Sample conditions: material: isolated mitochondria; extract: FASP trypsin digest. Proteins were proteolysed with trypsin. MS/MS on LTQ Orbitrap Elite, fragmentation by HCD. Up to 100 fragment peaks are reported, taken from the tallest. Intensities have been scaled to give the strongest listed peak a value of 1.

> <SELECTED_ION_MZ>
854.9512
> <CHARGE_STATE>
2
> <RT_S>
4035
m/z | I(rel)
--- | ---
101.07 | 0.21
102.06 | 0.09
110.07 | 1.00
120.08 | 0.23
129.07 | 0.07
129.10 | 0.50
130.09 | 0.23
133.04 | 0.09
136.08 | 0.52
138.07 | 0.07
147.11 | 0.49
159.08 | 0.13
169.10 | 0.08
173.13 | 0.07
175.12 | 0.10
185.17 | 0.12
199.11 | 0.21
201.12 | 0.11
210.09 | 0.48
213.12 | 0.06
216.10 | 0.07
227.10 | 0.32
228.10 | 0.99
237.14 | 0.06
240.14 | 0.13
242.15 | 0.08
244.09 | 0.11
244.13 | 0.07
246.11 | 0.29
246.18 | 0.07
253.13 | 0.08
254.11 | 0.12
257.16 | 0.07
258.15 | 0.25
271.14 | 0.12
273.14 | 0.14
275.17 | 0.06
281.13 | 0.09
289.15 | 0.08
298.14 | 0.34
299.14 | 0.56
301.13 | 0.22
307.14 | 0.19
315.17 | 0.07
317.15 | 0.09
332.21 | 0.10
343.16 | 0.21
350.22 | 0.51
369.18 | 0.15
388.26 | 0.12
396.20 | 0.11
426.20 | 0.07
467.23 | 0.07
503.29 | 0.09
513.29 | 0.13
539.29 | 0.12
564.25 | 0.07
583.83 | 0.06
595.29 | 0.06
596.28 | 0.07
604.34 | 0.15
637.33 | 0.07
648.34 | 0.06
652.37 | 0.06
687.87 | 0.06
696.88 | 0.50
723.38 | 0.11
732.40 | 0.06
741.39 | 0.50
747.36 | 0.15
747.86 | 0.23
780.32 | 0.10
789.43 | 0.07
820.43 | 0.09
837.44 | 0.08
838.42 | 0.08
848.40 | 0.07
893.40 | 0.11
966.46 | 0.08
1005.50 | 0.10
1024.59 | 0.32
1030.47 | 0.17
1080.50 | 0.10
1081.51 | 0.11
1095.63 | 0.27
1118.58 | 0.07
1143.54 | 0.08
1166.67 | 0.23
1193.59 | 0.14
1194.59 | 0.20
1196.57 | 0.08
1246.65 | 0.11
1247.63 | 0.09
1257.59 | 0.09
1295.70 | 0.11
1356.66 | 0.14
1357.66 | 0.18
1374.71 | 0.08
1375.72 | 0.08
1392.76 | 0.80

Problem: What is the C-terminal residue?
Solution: Lysine, written K.

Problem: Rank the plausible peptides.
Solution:
  GSTAPEAAGLIHTDLQK (confident, 99%)

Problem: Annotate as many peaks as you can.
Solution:
  101.07 Imm-Q
  102.06 Imm-E
  110.07 Imm-H
  129.07 internal AG
  129.10 y1-H2O
  130.09 y1-NH3
  147.11 y1
  169.10 internal AP
  199.11 internal PE-CO
  227.10 internal PE
  228.10 b3-H2O
  242.15 internal LQ
  246.11 b3
  257.16 y2-H2O
  258.15 y2-NH3
  275.17 y2
  289.15 a4
  298.14 internal APE
  299.14 b4-H2O
  317.15 b4
  369.18 internal APEA
  388.26 y3
  426.20 internal PEAAG
  467.23 internal IHTD
  503.29 y4
  539.29 internal PEAAGL
  583.83 y11^2
  596.28 b7-H2O
  604.34 y5
  687.87 y13-H2O^2
  696.88 y13^2
  723.38 y6-H2O
  732.40 y14^2
  741.39 y6
  1024.59 y9
  1095.63 y10
  1166.67 y11
  1295.70 y12
  1375.72 y13-NH3
  1392.76 y13

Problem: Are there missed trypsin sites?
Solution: It has none.

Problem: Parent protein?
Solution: Obg-like ATPase homolog (CAALFM_C604450WA, A0A1D8PQE7), residues 325 to 341.